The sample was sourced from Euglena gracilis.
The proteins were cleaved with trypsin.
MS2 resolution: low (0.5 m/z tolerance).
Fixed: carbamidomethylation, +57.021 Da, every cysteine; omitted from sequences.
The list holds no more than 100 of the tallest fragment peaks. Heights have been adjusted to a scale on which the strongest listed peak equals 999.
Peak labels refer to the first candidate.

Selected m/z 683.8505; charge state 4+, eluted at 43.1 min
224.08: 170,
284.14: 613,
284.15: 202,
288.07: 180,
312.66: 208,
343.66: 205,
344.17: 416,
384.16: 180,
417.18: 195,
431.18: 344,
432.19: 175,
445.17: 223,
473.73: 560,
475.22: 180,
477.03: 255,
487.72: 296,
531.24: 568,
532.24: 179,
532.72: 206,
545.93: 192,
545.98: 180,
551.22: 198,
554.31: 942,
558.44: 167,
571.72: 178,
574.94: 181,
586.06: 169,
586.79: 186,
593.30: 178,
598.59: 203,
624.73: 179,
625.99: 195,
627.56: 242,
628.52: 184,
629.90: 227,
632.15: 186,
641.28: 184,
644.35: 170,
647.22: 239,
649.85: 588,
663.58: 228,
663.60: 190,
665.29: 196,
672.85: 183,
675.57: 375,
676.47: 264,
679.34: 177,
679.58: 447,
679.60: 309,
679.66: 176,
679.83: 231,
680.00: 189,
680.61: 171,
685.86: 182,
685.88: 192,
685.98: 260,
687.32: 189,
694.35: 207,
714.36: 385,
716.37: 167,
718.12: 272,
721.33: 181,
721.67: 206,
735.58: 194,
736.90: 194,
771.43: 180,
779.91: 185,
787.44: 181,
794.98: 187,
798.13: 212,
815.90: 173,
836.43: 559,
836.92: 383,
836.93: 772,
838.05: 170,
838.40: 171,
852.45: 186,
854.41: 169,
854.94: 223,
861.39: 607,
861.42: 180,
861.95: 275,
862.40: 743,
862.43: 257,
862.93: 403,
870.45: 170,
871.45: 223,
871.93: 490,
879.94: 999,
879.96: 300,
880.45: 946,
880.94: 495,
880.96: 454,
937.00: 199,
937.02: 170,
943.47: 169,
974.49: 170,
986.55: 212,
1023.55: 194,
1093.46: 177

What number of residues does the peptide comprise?
24 amino acid residues.

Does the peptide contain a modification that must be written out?
Yes; oxidation on M7.

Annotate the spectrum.
284.14 = y2, 649.85 = y11^2, 836.93 = y15^2, 879.94 = y16^2, 384.16 = b3, 554.31 = b5, 714.36 = b6, 861.39 = b7, 431.18 = b7^2, 974.49 = b8, 531.24 = b9^2, 718.12 = b13^2, 862.93 = b23^3, 679.58 = precursor-H2O^4

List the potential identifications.
VQRAVCM[Oxidation]ISNSTAIAEVFARIDHK
Chance of being right: 99%

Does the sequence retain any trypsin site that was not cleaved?
Yes, 2; the enzyme did not cut after R3 and R20.

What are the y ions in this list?
y2, y11, y15 and y16.

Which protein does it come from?
Tubulin alpha chain (TUBA, P33625), residues 371 to 394; the same sequence is also encoded elsewhere (other genes: 1).

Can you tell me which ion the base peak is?
m/z 879.94 represents y16^2, namely the last 16 residues (SNSTAIAEVFARIDHK), charge 2+.